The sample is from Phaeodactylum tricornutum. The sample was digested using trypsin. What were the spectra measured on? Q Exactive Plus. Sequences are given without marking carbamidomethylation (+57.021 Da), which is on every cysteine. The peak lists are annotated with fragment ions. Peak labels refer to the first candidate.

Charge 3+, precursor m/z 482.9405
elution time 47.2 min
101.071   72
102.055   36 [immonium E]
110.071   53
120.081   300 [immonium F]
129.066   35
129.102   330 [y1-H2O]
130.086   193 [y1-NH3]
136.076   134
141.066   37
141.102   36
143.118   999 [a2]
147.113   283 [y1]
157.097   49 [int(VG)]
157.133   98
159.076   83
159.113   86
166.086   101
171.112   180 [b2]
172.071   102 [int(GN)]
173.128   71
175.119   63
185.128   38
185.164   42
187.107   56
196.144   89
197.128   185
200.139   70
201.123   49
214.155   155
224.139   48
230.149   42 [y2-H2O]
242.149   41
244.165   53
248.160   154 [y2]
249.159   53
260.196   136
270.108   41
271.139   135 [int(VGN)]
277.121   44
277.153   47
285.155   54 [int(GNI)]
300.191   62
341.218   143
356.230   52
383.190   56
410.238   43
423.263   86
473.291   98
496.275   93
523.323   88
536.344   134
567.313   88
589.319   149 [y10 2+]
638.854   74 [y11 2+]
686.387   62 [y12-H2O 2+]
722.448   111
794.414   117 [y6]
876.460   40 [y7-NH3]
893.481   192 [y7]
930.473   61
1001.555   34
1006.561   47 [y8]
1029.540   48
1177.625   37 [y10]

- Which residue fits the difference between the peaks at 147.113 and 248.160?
  Difference 101.047, in line with threonine (T) (residue mass 101.048).

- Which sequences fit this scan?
  #1 GIVGNIVNRFETK 99%